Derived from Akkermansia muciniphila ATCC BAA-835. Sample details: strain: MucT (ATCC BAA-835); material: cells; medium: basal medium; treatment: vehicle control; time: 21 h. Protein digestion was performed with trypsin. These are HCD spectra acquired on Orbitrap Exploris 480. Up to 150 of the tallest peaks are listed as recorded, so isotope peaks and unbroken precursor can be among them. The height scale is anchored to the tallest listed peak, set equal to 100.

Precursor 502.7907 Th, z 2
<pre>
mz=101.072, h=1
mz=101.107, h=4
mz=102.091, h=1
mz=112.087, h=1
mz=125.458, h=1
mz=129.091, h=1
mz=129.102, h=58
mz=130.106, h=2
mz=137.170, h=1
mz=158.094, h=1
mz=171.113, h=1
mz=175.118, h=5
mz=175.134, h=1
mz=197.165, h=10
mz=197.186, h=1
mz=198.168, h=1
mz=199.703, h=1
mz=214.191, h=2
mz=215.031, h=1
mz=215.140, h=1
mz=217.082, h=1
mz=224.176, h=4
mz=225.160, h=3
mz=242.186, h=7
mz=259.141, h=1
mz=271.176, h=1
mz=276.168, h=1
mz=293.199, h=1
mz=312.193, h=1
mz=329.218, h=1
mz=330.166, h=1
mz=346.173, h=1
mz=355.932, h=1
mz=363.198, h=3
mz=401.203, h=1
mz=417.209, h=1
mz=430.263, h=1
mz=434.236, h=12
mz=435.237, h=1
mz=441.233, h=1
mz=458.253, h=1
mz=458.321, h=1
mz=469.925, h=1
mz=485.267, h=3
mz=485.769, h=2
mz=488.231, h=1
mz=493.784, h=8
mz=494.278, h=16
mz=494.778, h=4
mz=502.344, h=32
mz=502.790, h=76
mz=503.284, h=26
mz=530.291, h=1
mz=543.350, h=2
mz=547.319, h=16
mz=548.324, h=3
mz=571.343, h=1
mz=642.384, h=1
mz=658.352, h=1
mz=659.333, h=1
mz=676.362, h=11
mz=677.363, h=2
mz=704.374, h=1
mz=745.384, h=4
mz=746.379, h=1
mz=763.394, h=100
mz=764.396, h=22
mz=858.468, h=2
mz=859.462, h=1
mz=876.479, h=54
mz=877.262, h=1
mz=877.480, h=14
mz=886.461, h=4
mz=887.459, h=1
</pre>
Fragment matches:
| m/z | ion |
|---|---|
| 175.118 | y1+ |
| 276.168 | y2+ |
| 363.198 | y3+ |
| 434.236 | y4+ |
| 547.319 | y5+ |
| 676.362 | y6+ |
| 763.394 | y7+ |
| 876.479 | y8+ |
| 242.186 | b2+ |
| 329.218 | b3+ |
| 571.343 | b5+ |
| 642.384 | b6+ |
| 158.094 | y1-NH3+ |
| 259.141 | y2-NH3+ |
| 346.173 | y3-NH3+ |
| 417.209 | y4-NH3+ |
| 530.291 | y5-NH3+ |
| 658.352 | y6-H2O+ |
| 659.333 | y6-NH3+ |
| 745.384 | y7-H2O+ |
| 858.468 | y8-H2O+ |
| 224.176 | b2-H2O+ |
| 225.160 | b2-NH3+ |
| 312.193 | b3-NH3+ |
| 441.233 | b4-NH3+ |
| 101.107 | a1+ |
| 214.191 | a2+ |
| 543.350 | a5+ |
| 493.784 | prec-H2O++ |
| 494.278 | prec-NH3++ |
| 502.790 | prec++ |
| 217.082 | int. SE |
| 330.166 | int. LSE |
| 401.203 | int. SEIA |
| 112.087 | Imm-R-NH3 |
| 435.237 | y4+ iso1 |
| 494.778 | prec-NH3++ iso1 |
| 548.324 | y5+ iso1 |
| 677.363 | y6+ iso1 |
| 764.396 | y7+ iso1 |
| 877.480 | y8+ iso1 |
Best candidate: KLSEIASTR - 99%
PTMs: none; Precursor error: +0.6 ppm; Intensity explained: 71%; Bonds covered: 8 of 8; From protein: AMP nucleosidase (Amuc_1504, B2UL52); Protein positions: 16-24; Protein's organism: Akkermansia muciniphila; Measured neutral mass: 1003.567 Da; Stretches of unproven order: none